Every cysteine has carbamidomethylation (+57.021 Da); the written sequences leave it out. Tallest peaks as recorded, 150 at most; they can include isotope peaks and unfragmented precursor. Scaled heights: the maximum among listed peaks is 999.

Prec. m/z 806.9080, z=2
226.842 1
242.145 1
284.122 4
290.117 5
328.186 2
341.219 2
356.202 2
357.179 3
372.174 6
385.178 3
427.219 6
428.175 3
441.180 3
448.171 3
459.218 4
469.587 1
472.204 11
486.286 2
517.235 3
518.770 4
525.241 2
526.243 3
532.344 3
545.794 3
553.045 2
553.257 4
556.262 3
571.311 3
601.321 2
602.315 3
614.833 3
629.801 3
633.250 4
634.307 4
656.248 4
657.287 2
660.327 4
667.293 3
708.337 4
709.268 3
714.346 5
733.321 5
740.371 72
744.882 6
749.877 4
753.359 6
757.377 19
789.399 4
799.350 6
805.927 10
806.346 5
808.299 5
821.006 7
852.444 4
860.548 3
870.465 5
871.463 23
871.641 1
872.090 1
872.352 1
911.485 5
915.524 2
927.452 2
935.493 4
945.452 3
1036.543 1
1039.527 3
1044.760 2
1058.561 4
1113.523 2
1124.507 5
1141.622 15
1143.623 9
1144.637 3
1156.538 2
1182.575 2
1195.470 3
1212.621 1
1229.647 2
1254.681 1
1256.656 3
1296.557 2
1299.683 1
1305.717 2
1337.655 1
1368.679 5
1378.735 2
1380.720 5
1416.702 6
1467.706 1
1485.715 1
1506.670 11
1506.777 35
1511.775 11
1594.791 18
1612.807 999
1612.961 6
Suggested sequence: TPDASPEPK(+86.04)DQTLK (25%); alternatively TPDASPEPKDQTLK(+86.04) (10%)
The site of the modification is ambiguous.
Measured neutral mass: 1611.801 Da
Fragment ions, taking the likeliest candidate:
1612.807: parent
1141.622: y9
472.204: b5
1511.775: y13
1124.507: b10
357.179: a4
614.833: y10^2
385.178: b4
571.311: y9^2
915.524: y7
1299.683: y11

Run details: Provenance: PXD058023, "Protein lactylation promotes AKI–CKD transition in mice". The sample analysed here came from Mus musculus. Experimental condition: material: kidney. The proteins had been digested by trypsin. The spectra were recorded on timsTOF Pro. The peak lists were processed by MaxQuant, which moves fragments of known charge to their 1+ m/z.